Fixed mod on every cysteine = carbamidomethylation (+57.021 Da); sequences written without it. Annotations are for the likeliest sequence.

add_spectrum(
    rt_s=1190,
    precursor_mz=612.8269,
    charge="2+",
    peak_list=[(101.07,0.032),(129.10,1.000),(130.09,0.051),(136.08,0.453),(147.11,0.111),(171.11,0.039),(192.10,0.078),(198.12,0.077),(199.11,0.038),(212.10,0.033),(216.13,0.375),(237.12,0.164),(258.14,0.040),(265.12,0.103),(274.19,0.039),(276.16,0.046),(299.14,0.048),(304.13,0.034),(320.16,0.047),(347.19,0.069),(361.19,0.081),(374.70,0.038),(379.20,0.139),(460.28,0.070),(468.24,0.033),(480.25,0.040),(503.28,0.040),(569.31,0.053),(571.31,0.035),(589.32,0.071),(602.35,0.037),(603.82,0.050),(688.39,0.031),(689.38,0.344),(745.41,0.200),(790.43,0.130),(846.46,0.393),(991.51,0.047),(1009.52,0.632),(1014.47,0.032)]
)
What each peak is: 147.11 y_1 +K, 276.16 y_2 +E, 347.19 y_3 +A, 460.28 y_4 +L, 589.32 y_5 +E, 688.39 y_6 +V, 745.41 y_7 +G, 846.46 y_8 +T, 1009.52 y_9 +Y, 569.31 y_10^2 +K, 216.13 b_2 +SK, 379.20 b_3 +Y, 480.25 b_4 +T, 129.10 y_1-18, 130.09 y_1-17, 258.14 y_2-18, 571.31 y_5-18, 991.51 y_9-18, 198.12 b_2-18, 199.11 b_2-17, 361.19 b_3-18, 603.82 precursor-18^2, 237.12 internal YT-28, 265.12 internal YT, 136.08 Y immonium
Best hit: SKYTGVELAEK
Est. probability: 0.99
Not ruled out: none close
Modified residues: none
Elemental formula: C54H89N13O19
Mass error: -0.4 ppm
Matched intensity: 81%
Backbone bonds with an ion: 10 of 10
Observed mass: 1223.639 Da

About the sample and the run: The digesting enzyme was trypsin. Fragmentation was carried out by HCD, with Orbitrap Exploris 480 as the instrument.